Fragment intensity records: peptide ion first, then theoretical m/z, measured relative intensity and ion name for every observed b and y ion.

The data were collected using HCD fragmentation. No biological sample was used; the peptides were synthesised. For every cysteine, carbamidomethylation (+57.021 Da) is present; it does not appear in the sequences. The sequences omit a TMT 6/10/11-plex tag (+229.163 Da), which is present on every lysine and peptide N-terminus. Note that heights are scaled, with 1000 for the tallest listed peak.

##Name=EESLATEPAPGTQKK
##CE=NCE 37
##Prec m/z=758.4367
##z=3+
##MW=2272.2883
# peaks
    359.213 120 <b1>
    367.270 20 <y2 2+>
    376.276 100 <y1>
    431.300 30 <y3 2+>
    481.824 50 <y4 2+>
    488.255 150 <b2>
    510.334 20 <y5 2+>
    558.861 1000 <y6 2+>
    575.287 210 <b3>
    594.379 70 <y7 2+>
    642.906 500 <y8 2+>
    688.371 300 <b4>
    707.427 40 <y9 2+>
    733.534 60 <y2>
    757.951 70 <y10 2+>
    759.409 350 <b5>
    793.469 80 <y11 2+>
    850.011 30 <y12 2+>
    860.456 210 <b6>
    861.592 40 <y3>
    893.527 30 <y13 2+>
    949.517 40 <b14 2+>
    958.049 20 <y14 2+>
    962.640 70 <y4>
    989.499 430 <b7>
    1019.661 80 <y5>
    1086.552 60 <b8>
    1116.714 390 <y6>
    1157.589 140 <b9>
    1187.751 60 <y7>
    1284.804 180 <y8>
    1413.847 20 <y9>
    1514.894 20 <y10>
    1585.931 10 <y11>
$$$$

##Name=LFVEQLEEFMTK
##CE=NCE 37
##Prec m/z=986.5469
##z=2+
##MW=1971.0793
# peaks
    343.254 830 <b1>
    376.276 480 <y1>
    477.323 450 <y2>
    490.323 1000 <b2>
    589.391 490 <b3>
    608.364 320 <y3>
    718.434 580 <b4>
    755.432 380 <y4>
    846.492 610 <b5>
    884.475 330 <y5>
    959.576 270 <b6>
    1013.518 320 <y6>
    1088.619 300 <b7>
    1126.602 210 <y7>
    1217.661 340 <b8>
    1254.660 150 <y8>
    1364.730 170 <b9>
    1383.703 230 <y9>
    1482.771 130 <y10>
    1495.770 60 <b10>
    1596.818 40 <b11>
    1629.840 180 <y11>
$$$$

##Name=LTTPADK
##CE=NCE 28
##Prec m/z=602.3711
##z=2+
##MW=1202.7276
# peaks
    330.200 20 <y4 2+>
    343.254 550 <b1>
    376.276 1000 <y1>
    444.302 260 <b2>
    491.303 60 <y2>
    545.350 470 <b3>
    562.340 30 <y3>
    659.393 660 <y4>
    713.440 40 <b5>
    760.440 150 <y5>
    828.466 410 <b6>
    861.488 300 <y6>
$$$$

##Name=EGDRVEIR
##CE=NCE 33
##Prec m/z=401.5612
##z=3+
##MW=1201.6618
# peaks
    175.119 700 <y1>
    288.203 920 <y2>
    336.711 670 <y5 2+>
    344.185 390 <b4 2+>
    359.213 210 <b1>
    393.719 70 <b5 2+>
    416.234 130 <b2>
    417.246 500 <y3>
    422.735 370 <y7 2+>
    458.240 1000 <b6 2+>
    514.782 140 <b7 2+>
    516.314 290 <y4>
    531.261 610 <b3>
$$$$

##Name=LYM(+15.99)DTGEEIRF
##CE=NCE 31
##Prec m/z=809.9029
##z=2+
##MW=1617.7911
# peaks
    322.187 20 <y2>
    343.254 388 <b1>
    435.271 571 <y3>
    506.318 204 <b2>
    564.314 143 <y4>
    653.353 20 <b3>
    727.363 143 <b10 2+>
    750.378 184 <y6>
    768.380 326 <b4>
    851.426 1000 <y7>
    869.428 82 <b5>
    926.449 41 <b6>
    966.453 143 <y8>
    1055.492 122 <b7>
    1113.488 20 <y9>
    1184.534 286 <b8>
    1276.551 102 <y10>
    1297.618 41 <b9>
$$$$

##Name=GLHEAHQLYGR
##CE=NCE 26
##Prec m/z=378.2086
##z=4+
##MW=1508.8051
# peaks
    175.119 120 <y1>
    198.106 40 <y3 2+>
    232.140 310 <y2>
    254.648 20 <y4 2+>
    269.171 180 <b3 2+>
    287.192 140 <b1>
    292.163 110 <b6 3+>
    318.677 20 <y5 2+>
    333.692 170 <b4 2+>
    334.849 290 <b7 3+>
    369.211 170 <b5 2+>
    370.853 60 <y9 3+>
    372.543 30 <b8 3+>
    387.206 110 <y6 2+>
    395.204 1000 <y3>
    400.276 460 <b2>
    422.725 60 <y7 2+>
    437.740 500 <b6 2+>
    487.246 90 <y8 2+>
    501.770 320 <b7 2+>
    508.288 460 <y4>
    537.335 90 <b3>
    555.776 30 <y9 2+>
    558.312 30 <b8 2+>
    636.346 160 <y5>
    666.377 160 <b4>
    737.414 360 <b5>
    773.405 10 <y6>
    874.473 20 <b6>
$$$$

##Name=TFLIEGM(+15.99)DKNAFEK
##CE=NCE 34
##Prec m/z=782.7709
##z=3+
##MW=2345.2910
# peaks
    331.218 370 <b1>
    362.216 20 <y4 2+>
    376.276 430 <y1>
    478.286 340 <b2>
    505.318 150 <y2>
    591.370 430 <b3>
    597.866 1000 <y6 2+>
    652.387 170 <y3>
    655.379 140 <y7 2+>
    704.454 230 <b4>
    723.424 240 <y4>
    755.423 240 <b9 2+>
    757.408 80 <y9 2+>
    812.444 30 <b10 2+>
    821.929 60 <y10 2+>
    833.497 230 <b5>
    837.467 120 <y5>
    847.963 30 <b11 2+>
    878.471 50 <y11 2+>
    890.518 60 <b6>
    935.013 20 <y12 2+>
    986.018 40 <b13 2+>
    1008.547 30 <y13 2+>
    1152.581 40 <b8>
$$$$

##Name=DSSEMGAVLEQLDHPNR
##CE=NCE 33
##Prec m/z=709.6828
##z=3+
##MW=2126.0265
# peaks
    175.119 220 <y1>
    262.140 80 <y4 2+>
    289.162 50 <y2>
    319.654 20 <y5 2+>
    345.197 80 <b1>
    386.215 510 <y3>
    432.229 70 <b2>
    440.225 30 <y7 2+>
    504.746 50 <y8 2+>
    519.261 100 <b3>
    523.274 990 <y4>
    561.289 50 <y9 2+>
    638.300 170 <y5>
    648.304 610 <b4>
    751.385 200 <y6>
    779.344 160 <b5>
    836.366 770 <b6>
    879.443 410 <y7>
    907.403 1000 <b7>
    1006.471 460 <b8>
    1008.486 410 <y8>
    1119.555 70 <b9>
    1121.570 300 <y9>
    1220.638 60 <y10>
    1248.598 70 <b10>
    1291.675 20 <y11>
    1348.697 20 <y12>
    1376.656 20 <b11>
    1604.768 20 <b13>
$$$$

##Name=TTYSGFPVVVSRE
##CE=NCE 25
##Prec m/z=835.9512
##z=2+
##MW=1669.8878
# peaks
    148.060 20 <y1>
    331.218 570 <b1>
    391.194 170 <y3>
    432.266 320 <b2>
    490.262 130 <y4>
    589.330 110 <y5>
    595.329 300 <b3>
    682.361 280 <b4>
    739.382 180 <b5>
    762.425 1000 <b12 2+>
    785.452 550 <y7>
    886.451 820 <b6>
    932.520 90 <y8>
    989.541 300 <y9>
    1076.573 380 <y10>
    1082.572 320 <b8>
    1181.640 280 <b9>
    1239.637 310 <y11>
    1280.709 190 <b10>
    1340.684 480 <y12>
$$$$